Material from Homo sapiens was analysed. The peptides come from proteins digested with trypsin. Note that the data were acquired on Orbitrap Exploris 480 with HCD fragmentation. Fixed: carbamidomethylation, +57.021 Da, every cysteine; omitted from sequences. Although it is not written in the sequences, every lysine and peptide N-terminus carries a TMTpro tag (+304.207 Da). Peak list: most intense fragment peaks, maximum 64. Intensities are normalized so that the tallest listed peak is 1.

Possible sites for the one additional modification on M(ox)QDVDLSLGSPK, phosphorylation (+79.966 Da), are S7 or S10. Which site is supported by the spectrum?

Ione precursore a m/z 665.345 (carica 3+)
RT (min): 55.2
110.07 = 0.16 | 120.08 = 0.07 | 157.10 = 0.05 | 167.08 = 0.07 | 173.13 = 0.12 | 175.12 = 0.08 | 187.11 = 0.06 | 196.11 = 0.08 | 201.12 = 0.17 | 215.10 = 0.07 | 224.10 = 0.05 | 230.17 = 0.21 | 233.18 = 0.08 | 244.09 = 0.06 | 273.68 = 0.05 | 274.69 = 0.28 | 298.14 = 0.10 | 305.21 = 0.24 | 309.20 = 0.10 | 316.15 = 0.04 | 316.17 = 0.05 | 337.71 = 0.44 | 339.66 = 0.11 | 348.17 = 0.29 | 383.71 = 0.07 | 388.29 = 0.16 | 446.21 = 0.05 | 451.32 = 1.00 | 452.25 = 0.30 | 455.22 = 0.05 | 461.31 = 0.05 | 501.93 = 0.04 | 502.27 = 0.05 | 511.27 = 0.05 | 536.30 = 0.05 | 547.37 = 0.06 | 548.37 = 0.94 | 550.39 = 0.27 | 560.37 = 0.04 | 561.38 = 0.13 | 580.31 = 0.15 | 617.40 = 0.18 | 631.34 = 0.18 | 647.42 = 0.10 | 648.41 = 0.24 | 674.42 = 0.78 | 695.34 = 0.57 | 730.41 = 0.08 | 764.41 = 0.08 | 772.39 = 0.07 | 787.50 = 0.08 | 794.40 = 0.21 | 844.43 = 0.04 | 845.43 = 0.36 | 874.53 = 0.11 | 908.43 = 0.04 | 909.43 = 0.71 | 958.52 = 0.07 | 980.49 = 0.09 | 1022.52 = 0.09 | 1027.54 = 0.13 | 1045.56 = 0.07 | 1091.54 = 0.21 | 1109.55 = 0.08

Looking at y_4 at 772.39 and b_7 at 1109.55, the match is with S10, not with S7. Site = S10; peptide = M(ox)QDVDLSLGS(ph)PK.

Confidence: high, 99%
Identified fragments: 451.32 is y_1; 548.37 is y_2; 274.69 is y_2 2+; 772.39 is y_4; 452.25 is b_1; 580.31 is b_2; 695.34 is b_3; 794.40 is b_4; 909.43 is b_5; 1022.52 is b_6; 1109.55 is b_7; 617.40 is y_3-H3PO4; 309.20 is y_3-H3PO4 2+; 674.42 is y_4-H3PO4; 337.71 is y_4-H3PO4 2+; 787.50 is y_5-H3PO4; 874.53 is y_6-H3PO4; 631.34 is b_3-CH4SO; 730.41 is b_4-CH4SO; 845.43 is b_5-CH4SO; 958.52 is b_6-CH4SO; 1045.56 is b_7-CH4SO; 1091.54 is b_7-H2O; 173.13 is internal-LS-CO; 187.11 is internal-DV-CO; 201.12 is internal-LS; 215.10 is internal-DV; 244.09 is internal-QD; 298.14 is internal-DLS-H2O; 316.15 is internal-DLS; 305.21 is whole tag